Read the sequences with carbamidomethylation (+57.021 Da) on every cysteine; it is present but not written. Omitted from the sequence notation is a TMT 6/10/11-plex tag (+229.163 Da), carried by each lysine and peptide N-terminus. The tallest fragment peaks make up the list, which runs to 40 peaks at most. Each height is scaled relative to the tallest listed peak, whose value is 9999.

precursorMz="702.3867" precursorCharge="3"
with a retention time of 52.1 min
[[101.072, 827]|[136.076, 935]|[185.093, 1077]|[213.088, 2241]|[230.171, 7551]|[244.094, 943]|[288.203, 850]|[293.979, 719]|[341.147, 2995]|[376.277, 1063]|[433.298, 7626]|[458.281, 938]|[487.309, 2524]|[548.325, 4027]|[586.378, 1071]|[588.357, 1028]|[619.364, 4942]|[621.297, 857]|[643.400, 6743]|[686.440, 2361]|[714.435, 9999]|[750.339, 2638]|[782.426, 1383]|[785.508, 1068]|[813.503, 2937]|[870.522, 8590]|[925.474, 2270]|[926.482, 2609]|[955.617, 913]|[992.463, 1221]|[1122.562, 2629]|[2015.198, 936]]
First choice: SLGVGAVGLPDQYADGK
Estimated confidence: firm
Elemental formula: C88[13C]8H155N21[15N]2O29; Bonds covered: 12 of 16; Protein match: Glycine N-methyltransferase (gnmt, Q6P607); Protein positions: 10-26; Organism: Danio rerio; Measured neutral mass: 2104.138 Da
Peak annotations: 101.072 = imm(Q), 136.076 = imm(Y), 185.093 = int(PD-CO), 213.088 = int(PD), 230.171 = cleaved tag, 244.094 = int(DQ), 341.147 = int(PDQ), 376.277 = y1, 433.298 = y2, 487.309 = b3, 548.325 = y3, 586.378 = b4, 619.364 = y4, 643.400 = b5, 686.440 = a6, 714.435 = b6, 782.426 = y5, 785.508 = a7, 813.503 = b7, 870.522 = b8, 1122.562 = y8

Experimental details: Sampled organism(s): Danio rerio. Recorded for this sample: material: liver; time: 21 days exposure. Digestion protease: trypsin. The spectra were recorded on Q Exactive.